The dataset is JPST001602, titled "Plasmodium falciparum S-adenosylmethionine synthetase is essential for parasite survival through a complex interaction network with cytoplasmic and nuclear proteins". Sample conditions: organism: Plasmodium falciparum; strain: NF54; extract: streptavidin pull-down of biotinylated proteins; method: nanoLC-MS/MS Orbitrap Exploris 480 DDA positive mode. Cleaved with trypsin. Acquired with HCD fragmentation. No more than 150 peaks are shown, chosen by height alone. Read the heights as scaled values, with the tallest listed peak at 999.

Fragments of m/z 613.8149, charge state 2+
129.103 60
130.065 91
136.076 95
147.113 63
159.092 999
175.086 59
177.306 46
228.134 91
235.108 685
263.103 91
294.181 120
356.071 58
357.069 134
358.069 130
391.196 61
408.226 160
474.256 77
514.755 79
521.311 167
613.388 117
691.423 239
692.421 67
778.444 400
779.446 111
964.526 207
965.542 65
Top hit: DFWSGILNFK (almost certain)
Calculated mass: 1225.6132 Da; Precursor error: +1.7 ppm; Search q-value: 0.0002; Measured neutral mass: 1225.615 Da
Marked peaks: 129.103 y1-H2O+, 147.113 y1+, 159.092 imm. W, 228.134 internal LN, 235.108 a2+, 263.103 b2+, 294.181 y2+, 391.196 y3-NH3+, 408.226 y3+, 474.256 y8-NH3++, 521.311 y4+, 691.423 y6+, 692.421 y6+ 13C, 778.444 y7+, 779.446 y7+ 13C, 964.526 y8+